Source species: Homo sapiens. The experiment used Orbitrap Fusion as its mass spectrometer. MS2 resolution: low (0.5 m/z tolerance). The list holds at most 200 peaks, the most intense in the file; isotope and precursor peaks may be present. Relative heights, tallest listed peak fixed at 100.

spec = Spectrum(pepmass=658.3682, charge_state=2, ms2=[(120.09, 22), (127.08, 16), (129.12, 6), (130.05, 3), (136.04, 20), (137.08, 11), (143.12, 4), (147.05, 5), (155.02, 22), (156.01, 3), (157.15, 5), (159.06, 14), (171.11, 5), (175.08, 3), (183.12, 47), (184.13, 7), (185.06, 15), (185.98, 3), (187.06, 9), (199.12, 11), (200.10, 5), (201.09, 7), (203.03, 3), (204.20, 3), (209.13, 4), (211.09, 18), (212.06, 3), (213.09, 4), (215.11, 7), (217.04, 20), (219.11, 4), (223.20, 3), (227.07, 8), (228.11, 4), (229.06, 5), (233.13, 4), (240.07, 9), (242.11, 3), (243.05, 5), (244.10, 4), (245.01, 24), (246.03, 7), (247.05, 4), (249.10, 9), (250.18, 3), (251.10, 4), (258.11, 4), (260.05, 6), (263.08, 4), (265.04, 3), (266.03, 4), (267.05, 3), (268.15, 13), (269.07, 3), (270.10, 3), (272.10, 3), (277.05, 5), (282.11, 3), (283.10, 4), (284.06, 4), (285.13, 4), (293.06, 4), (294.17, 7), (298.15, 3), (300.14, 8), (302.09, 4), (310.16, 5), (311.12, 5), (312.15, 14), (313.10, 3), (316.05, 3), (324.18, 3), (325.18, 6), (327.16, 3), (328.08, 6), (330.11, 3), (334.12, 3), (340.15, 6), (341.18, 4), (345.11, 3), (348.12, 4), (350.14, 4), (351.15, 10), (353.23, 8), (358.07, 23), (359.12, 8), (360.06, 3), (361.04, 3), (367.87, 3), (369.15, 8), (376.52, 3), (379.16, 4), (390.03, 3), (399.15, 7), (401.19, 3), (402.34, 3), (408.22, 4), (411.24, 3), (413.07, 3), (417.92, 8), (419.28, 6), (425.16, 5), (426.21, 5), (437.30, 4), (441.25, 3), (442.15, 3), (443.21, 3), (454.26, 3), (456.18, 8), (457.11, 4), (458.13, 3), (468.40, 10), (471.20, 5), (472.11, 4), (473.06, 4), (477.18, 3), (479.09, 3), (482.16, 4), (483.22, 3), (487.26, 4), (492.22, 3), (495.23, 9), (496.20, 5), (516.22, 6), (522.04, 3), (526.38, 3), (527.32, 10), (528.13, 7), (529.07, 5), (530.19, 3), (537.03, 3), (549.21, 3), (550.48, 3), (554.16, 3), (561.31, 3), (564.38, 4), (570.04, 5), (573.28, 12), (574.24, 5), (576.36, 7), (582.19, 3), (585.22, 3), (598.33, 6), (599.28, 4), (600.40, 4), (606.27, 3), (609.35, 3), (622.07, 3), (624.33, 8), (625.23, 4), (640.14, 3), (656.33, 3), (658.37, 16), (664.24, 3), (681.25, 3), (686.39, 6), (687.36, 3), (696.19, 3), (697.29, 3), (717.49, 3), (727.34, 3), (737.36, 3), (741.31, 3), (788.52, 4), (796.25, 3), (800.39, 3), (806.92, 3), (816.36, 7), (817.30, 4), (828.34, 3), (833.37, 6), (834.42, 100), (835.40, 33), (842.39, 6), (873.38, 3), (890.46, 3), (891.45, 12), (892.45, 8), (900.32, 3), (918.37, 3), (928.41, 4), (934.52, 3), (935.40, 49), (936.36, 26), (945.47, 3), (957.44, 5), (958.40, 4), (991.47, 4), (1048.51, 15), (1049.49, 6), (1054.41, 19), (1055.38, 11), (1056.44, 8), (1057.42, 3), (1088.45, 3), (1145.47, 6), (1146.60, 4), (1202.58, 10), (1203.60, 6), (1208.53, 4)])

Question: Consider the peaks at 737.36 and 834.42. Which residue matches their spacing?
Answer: With a residue mass of 97.05, proline (P) matches the gap of 97.06.

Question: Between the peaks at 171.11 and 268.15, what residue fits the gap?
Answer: With a residue mass of 97.05, proline (P) matches the gap of 97.04.

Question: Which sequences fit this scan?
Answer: IGPITPLEFYR(+10.01)
Assignment confidence: almost certain
Close rivals: none in contention

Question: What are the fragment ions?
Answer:
| m/z | ion |
|---|---|
| 120.09 | F immonium |
| 136.04 | Y immonium |
| 171.11 | b(2) |
| 185.06 | y(1) |
| 240.07 | a(3) |
| 268.15 | b(3) |
| 348.12 | y(2) |
| 353.23 | a(4) |
| 417.92 | y(6)²⁺ |
| 468.40 | y(7)²⁺ |
| 482.16 | b(5) |
| 495.23 | y(3) |
| 561.31 | b(6)-H2O |
| 573.28 | y(9)²⁺ |
| 624.33 | y(4) |
| 625.23 | y(4) isotope |
| 737.36 | y(5) |
| 816.36 | y(6)-H2O |
| 834.42 | y(6) |
| 835.40 | y(6) isotope |
| 935.40 | y(7) |
| 936.36 | y(7) isotope |
| 1048.51 | y(8) |
| 1049.49 | y(8) isotope |
| 1202.58 | y(10) |
| 1203.60 | y(10) isotope |

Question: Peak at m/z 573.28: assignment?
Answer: The signal at m/z 573.28 corresponds to y(9)²⁺, namely the last 9 residues (PITPLEFYR), charge 2+.

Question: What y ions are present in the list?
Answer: y1, y2, y3, y4, y5, y6, y7, y8, y9 and y10.